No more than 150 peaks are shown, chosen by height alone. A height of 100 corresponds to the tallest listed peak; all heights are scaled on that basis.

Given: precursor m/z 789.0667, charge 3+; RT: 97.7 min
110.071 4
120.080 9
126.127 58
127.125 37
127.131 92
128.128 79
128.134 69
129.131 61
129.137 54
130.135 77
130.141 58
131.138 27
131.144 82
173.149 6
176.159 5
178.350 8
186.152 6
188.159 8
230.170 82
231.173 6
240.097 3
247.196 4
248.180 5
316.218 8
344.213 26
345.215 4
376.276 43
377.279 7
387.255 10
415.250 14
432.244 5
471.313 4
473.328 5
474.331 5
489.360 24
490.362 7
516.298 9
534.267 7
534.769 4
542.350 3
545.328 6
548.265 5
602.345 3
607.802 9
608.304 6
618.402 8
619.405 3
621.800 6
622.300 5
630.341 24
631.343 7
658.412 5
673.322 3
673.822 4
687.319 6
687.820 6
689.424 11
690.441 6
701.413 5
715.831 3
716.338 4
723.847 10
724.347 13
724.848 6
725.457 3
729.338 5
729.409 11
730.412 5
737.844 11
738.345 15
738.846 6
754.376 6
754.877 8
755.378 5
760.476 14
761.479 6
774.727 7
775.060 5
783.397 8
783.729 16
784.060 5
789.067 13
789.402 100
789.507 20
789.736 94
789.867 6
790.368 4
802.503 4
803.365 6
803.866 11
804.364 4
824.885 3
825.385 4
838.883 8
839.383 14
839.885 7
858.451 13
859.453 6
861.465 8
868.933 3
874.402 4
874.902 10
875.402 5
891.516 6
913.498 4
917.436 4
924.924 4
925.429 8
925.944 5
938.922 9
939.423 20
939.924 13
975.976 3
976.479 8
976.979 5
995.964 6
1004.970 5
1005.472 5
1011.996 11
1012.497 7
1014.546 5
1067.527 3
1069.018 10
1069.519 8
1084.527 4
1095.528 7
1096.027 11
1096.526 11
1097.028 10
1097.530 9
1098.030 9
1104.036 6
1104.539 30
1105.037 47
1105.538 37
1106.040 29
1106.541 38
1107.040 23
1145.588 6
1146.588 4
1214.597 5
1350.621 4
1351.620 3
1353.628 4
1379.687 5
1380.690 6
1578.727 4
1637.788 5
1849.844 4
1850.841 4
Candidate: unassigned
Precursor neutral mass: 2364.178 Da

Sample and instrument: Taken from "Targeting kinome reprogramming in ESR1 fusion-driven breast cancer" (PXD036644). Organisms in this study: Homo sapiens and Mus musculus. Peptides were generated by digestion with trypsin. Spectra were recorded on LTQ Orbitrap using HCD fragmentation.